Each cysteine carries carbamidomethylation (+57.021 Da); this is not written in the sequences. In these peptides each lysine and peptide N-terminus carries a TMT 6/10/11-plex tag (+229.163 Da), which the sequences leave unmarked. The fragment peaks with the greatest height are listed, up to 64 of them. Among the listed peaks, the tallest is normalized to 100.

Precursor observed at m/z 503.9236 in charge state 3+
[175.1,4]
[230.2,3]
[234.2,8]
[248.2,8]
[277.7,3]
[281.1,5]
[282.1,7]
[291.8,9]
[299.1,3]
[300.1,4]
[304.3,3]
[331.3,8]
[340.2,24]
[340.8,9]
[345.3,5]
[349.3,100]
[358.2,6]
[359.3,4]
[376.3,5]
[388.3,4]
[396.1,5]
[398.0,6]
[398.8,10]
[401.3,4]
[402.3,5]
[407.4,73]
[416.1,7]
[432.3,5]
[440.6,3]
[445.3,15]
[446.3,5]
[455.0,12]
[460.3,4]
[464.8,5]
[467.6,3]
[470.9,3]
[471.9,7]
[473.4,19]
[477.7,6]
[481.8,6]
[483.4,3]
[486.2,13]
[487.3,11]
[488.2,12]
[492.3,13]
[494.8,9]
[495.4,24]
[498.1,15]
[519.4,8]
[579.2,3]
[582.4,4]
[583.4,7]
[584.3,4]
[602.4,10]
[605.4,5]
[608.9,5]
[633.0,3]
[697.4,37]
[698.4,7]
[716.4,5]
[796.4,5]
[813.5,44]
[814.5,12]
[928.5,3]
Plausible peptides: {"QHSDPNEQVAR": "99%"}
Matched intensity: 60% | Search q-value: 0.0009 | Protein match: Transcription factor AP-2-alpha (Tfap2a, P34056) | Location: 324-334 | Neutral mass: 1508.749 Da | Residues the ladder does not order: none
Assignments: 175.1 is y1 +R, 345.3 is y3 +VA, 473.4 is y4 +Q, 602.4 is y5 +E, 716.4 is y6 +N, 813.5 is y7 +P, 407.4 is y7^2, 928.5 is y8 +D, 464.8 is y8^2, 358.2 is b1 +Q, 495.4 is b2 +H, 248.2 is b2^2, 582.4 is b3 +S, 291.8 is b3^2, 697.4 is b4 +D, 349.3 is b4^2, 455.0 is b6^2 +PN, 519.4 is b7^2 +E, 583.4 is b8^2 +Q, 633.0 is b9^2 +V, 498.1 is precursor-18^3, 814.5 is y7 13C

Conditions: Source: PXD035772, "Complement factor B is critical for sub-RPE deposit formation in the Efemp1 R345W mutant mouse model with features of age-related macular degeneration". The sample derives from Mus musculus. Peptides were generated by digestion with trypsin. Mass spectrometer Orbitrap Fusion Lumos, fragmentation CID. MS2 resolution: low (0.5 m/z tolerance).